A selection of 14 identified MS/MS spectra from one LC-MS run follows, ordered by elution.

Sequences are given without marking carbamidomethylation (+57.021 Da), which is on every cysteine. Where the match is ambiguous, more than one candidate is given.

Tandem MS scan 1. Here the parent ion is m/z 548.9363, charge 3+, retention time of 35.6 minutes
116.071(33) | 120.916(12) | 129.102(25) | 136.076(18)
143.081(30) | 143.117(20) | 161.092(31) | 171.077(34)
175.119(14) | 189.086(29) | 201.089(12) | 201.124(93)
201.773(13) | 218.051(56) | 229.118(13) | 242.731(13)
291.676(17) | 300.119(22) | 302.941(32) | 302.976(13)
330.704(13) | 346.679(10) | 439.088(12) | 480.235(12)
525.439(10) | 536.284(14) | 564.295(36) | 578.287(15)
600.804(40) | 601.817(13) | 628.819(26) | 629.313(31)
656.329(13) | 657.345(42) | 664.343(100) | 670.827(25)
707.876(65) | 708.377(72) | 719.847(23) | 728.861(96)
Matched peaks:
175.12  y1
564.30  y10++
628.82  y11++
664.34  y12++
728.86  y13++
189.09  b2
719.85  y13-H2O++
171.08  b2-H2O
300.12  b3-H2O
161.09  a2
Best candidate: STEAESVLHSEGSRR (90%)
PTMs: none; Backbone bonds with an ion: 5 of 14; Species: Homo sapiens

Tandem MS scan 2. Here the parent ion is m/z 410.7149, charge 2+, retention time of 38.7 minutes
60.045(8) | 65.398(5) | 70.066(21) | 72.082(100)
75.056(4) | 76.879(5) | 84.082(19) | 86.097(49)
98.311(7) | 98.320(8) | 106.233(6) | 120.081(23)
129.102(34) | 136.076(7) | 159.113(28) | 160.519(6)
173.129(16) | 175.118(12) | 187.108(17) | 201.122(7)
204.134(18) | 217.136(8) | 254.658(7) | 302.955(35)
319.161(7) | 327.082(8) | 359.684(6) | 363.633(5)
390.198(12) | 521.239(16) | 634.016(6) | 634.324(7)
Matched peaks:
204.13  y2
319.16  y3
390.20  y4
521.24  y5
634.32  y6
187.11  b2
129.10  y1-H2O
159.11  a2
173.13  int. SL-CO
201.12  int. SL
60.05  immonium S
72.08  immonium V
84.08  immonium K-NH3
86.10  immonium L/I
Best candidate: VSLMADGK (99%)
PTMs: none; Backbone bonds with an ion: 5 of 7; Species: Homo sapiens

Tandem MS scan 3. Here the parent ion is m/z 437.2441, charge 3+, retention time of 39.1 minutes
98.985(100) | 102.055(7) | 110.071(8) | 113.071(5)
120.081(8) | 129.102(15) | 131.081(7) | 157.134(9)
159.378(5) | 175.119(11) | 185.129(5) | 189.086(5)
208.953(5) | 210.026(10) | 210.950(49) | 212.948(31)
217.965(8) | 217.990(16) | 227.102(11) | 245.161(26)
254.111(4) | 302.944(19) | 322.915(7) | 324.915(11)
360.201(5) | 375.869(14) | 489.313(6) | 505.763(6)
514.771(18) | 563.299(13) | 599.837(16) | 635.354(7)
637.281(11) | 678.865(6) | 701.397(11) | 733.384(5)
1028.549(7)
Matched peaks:
175.12  y1
489.31  y4
245.16  y4++
701.40  y6
1028.55  y9
514.77  y9++
563.30  y10++
375.87  y10+++
185.13  b2
505.76  y9-H2O++
157.13  a2
637.28  int. PPETPD
102.06  immonium E
Best candidate: IAPPETPDSKVR (90%)
PTMs: none; Backbone bonds with an ion: 5 of 11; Species: Homo sapiens

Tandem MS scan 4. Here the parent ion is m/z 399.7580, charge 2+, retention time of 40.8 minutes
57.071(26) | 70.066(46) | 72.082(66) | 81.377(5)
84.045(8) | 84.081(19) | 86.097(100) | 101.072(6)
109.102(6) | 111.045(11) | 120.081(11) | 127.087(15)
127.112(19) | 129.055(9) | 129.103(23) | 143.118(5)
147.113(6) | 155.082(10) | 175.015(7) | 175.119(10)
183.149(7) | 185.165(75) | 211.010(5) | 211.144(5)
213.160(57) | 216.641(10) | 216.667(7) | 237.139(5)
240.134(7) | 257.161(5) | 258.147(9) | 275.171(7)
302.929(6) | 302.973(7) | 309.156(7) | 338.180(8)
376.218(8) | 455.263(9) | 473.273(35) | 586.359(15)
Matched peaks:
147.11  y1
275.17  y2
376.22  y3
473.27  y4
237.14  y4++
586.36  y5
213.16  b2
129.10  y1-H2O
257.16  y2-H2O
258.15  y2-NH3
455.26  y4-H2O
185.17  a2
183.15  int. LP-CO
211.14  int. LP
70.07  immonium P
72.08  immonium V
84.05  immonium Q-NH3
84.08  immonium K-NH3
86.10  immonium L/I
101.07  immonium Q
Best candidate: VLLPTQK (99%)
PTMs: none; Backbone bonds with an ion: 5 of 6; Species: Homo sapiens

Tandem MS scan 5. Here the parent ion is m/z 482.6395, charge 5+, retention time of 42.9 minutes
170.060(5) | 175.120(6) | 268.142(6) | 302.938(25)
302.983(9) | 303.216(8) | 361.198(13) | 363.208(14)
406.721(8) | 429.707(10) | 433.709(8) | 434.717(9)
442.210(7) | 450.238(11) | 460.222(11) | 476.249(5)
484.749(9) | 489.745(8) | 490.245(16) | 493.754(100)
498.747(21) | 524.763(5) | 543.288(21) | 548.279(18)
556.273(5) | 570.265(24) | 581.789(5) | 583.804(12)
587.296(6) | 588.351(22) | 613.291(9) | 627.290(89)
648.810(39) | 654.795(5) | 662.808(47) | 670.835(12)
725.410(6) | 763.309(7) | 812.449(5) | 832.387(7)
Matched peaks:
303.22  y2
588.35  y5
725.41  y6
363.21  y6++
812.45  y7
406.72  y7++
450.24  y8++
493.75  y9++
543.29  y10++
268.14  b2
433.71  b7++
490.25  b8++
570.27  b9++
627.29  b10++
662.81  b11++
442.21  b11+++
484.75  y9-H2O++
Best candidate: (pyro)-QRPSEERICNAVSSSHGLDRK (99%)
PTMs: cyclisation to pyroglutamate on the N-terminus; Backbone bonds with an ion: 12 of 20; Species: Homo sapiens

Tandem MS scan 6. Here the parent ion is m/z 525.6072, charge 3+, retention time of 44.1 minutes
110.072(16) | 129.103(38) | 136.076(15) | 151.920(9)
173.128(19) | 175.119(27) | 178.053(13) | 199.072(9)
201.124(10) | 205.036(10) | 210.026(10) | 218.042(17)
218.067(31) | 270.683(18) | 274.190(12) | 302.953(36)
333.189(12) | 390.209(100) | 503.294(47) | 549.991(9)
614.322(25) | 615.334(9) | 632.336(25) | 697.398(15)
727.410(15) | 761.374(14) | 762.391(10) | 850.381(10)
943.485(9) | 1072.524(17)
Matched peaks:
175.12  y1
333.19  y3
390.21  y4
503.29  y5
632.34  y6
761.37  y7
614.32  b7
727.41  b8
943.49  b10
1072.52  b11
173.13  int. LS-CO
201.12  int. LS
Best candidate: KLNSGGGLSEELGSAR (99%)
PTMs: none; Backbone bonds with an ion: 8 of 15; Species: Homo sapiens

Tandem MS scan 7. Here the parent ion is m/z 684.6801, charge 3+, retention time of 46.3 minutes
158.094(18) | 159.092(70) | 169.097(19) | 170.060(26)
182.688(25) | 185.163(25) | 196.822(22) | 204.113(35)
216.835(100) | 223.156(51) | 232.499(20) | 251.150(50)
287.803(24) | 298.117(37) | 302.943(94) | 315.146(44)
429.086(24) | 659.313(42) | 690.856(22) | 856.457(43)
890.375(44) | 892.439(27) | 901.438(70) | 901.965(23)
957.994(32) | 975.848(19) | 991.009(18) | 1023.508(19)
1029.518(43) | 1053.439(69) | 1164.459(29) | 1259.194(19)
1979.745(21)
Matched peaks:
892.44  y7
1029.52  y8
901.44  y15++
957.99  y16++
251.15  b2
1023.51  b9
158.09  y1-NH3
223.16  a2
Best candidate: HLSDSINQKHFEQAIER (90%)
PTMs: none; Backbone bonds with an ion: 4 of 16; Species: Homo sapiens

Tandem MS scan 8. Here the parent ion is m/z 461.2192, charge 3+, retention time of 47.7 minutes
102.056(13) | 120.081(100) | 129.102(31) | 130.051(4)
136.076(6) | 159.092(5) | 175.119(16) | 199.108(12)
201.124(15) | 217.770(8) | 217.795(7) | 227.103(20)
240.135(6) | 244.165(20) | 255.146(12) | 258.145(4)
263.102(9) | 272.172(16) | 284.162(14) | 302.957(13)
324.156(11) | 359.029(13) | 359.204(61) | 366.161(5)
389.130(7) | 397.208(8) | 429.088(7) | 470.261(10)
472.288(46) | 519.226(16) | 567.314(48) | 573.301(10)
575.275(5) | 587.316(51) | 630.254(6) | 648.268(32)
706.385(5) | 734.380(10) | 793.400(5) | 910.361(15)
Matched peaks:
175.12  y1
272.17  y2
359.20  y3
472.29  y4
587.32  y5
734.38  y6
519.23  b5
648.27  b6
910.36  b8
255.15  y2-NH3
630.25  b6-H2O
201.12  int. IS
263.10  int. FD
389.13  int. GSDE
102.06  immonium E
120.08  immonium F
Best candidate: KMGSDEFDISPR (99%)
PTMs: none; Backbone bonds with an ion: 7 of 11; Species: Homo sapiens

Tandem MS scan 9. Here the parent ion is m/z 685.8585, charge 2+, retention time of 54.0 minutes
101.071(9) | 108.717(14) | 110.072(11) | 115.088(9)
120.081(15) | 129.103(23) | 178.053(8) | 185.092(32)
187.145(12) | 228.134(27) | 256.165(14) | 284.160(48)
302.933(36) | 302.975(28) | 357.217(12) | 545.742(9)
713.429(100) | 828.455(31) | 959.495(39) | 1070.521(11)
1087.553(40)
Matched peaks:
713.43  y6
357.22  y6++
828.46  y7
959.50  y8
1087.55  y9
185.09  b2
284.16  b3
1070.52  y9-NH3
256.17  a3
228.13  int. VQ
101.07  immonium Q
Best candidate: (ac)-AAVQMDPELAKR (90%)
PTMs: acetylation on the N-terminus; Backbone bonds with an ion: 5 of 11; Species: Homo sapiens

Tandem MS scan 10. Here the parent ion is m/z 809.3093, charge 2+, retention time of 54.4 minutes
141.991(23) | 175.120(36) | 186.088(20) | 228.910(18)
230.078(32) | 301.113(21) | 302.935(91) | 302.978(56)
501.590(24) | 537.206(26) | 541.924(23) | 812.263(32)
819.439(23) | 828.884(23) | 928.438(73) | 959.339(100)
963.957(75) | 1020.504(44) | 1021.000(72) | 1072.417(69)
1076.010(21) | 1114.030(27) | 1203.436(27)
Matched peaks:
175.12  y1
537.21  y4
812.26  y6
959.34  y7
1072.42  y8
1203.44  y9
186.09  b2
301.11  b3
Best candidate: NADNMLFCDSCDR (99%)
PTMs: only the fixed ones; Backbone bonds with an ion: 8 of 12

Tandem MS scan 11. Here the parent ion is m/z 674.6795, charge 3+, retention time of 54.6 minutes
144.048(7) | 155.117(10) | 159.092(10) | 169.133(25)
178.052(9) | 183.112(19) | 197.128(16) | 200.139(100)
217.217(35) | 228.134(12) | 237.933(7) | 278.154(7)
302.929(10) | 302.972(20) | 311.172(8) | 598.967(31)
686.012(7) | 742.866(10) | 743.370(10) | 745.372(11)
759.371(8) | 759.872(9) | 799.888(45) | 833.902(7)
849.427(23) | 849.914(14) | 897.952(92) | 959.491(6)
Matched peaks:
278.15  y2
742.87  y13++
799.89  y14++
849.43  y15++
897.95  y16++
598.97  y16+++
228.13  b2
200.14  a2
169.13  int. PV-CO
197.13  int. PV
311.17  int. PVN
743.37  y13++ 13C
Best candidate: NLPVNFEVARESGPPHMK (90%)
PTMs: none; Backbone bonds with an ion: 5 of 17; Species: Homo sapiens

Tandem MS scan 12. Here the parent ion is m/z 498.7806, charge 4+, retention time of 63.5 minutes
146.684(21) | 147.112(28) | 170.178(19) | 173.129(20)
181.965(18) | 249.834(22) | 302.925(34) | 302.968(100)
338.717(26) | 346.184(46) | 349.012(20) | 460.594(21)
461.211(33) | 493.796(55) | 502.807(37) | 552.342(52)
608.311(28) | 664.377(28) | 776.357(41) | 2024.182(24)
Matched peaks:
346.18  y3
461.21  y4
776.36  y7
338.72  b6++
502.81  b9++
552.34  b10++
493.80  b9-H2O++
Best candidate: RVGLIHISQVISEVDGNR (90%)
PTMs: none; Backbone bonds with an ion: 6 of 17; Species: Homo sapiens

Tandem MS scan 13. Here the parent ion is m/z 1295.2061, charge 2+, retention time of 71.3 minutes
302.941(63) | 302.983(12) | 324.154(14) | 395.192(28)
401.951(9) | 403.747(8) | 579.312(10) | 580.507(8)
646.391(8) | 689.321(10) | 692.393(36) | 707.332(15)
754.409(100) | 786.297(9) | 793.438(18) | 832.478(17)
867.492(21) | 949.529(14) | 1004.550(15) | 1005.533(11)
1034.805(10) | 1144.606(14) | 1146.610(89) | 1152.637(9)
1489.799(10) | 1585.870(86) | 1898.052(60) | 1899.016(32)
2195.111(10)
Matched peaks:
754.41  y8
867.49  y9
1152.64  y11
1585.87  y16
793.44  y16++
1898.05  y20
949.53  y20++
2195.11  y23
1146.61  y24++
692.39  b7
1004.55  b11
324.15  int. PPE
395.19  int. APPE
Best candidate: LLAPPEAPGSAPPPAAWVIPGPTTGPK (90%)
PTMs: none; Backbone bonds with an ion: 7 of 26; Species: Homo sapiens

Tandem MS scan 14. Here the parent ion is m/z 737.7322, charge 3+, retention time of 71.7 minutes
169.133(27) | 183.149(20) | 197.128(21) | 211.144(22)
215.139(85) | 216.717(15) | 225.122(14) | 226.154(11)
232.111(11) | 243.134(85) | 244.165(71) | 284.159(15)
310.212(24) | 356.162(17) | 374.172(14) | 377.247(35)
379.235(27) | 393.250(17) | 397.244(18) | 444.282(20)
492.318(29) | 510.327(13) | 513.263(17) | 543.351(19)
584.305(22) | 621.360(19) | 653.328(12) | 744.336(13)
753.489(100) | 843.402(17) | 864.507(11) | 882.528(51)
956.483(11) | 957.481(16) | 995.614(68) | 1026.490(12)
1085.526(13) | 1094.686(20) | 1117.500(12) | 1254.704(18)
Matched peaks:
244.17  y2
444.28  y4
543.35  y5
753.49  y7
377.25  y7++
882.53  y8
995.61  y9
1094.69  y10
1254.70  y11
243.13  b2
374.17  b3
1117.50  b10
226.15  y2-H2O
225.12  b2-H2O
356.16  b3-H2O
215.14  a2
169.13  int. PV-CO
183.15  int. PI-CO
197.13  int. PV
211.14  int. PI
284.16  int. PVS
310.21  int. PIV
397.24  int. PIVS
510.33  int. PIVSI
513.26  int. PVSTQ
584.31  int. PVSTQA
Best candidate: EIMPVSTQACVIEPIVSIPK (99%)
PTMs: only the fixed ones; Backbone bonds with an ion: 10 of 19; Species: Homo sapiens

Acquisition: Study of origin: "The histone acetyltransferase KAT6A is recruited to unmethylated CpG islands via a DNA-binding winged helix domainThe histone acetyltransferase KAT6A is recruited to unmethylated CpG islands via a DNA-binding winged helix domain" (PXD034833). Source organism: Homo sapiens. Affinity purification–mass spectrometry to identify interaction partners of the histone acetyltransferase KAT6A. FLAG-HA-tagged wild-type KAT6A, a winged helix WH1 KQ-AA DNA-binding mutant and a FLAG-HA-GFP control were stably expressed in HEK293 cells and immunoprecipitated, in biological triplicates. Sample details: strain: HEK293; material: cells; extract: FLAG immunoprecipitation. The digest was prepared with trypsin. Data were collected with HCD fragmentation on Q Exactive HF.